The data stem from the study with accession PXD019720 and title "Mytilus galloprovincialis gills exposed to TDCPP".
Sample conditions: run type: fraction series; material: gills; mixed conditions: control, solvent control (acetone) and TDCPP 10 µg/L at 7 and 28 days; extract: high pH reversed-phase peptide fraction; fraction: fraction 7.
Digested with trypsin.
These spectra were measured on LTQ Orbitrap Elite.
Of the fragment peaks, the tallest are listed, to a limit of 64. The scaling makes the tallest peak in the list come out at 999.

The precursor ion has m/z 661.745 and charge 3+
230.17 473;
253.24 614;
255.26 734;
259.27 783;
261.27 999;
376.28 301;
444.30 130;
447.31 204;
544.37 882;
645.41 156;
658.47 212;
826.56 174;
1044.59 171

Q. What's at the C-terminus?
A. Lysine (K).

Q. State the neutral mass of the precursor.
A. 1982.213 Da, calculated as (m/z − 1.00728) × 3.

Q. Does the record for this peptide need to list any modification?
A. Yes, it carries a TMT 6/10/11-plex tag on the N-terminus, a TMT 6/10/11-plex tag on K2 and a TMT 6/10/11-plex tag on K14.

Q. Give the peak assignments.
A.
ion	m/z
y1	376.28
y2	447.31
y3	544.37
y4	645.41
y9	1044.59
b2	658.47
b4	826.56
intact tag	230.17

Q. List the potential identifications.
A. [TMT6plex]-AK[TMT6plex]PAIGPGSTTPAK[TMT6plex]
Reliability: firm

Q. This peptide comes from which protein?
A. Intraflagellar transport protein 56 (MGAL_10B033604, A0A8B6C9P1), residues 6 to 19; number of other genes with the same peptide: 1.

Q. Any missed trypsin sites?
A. Missed cleavages: none.

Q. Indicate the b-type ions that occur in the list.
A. b2 and b4.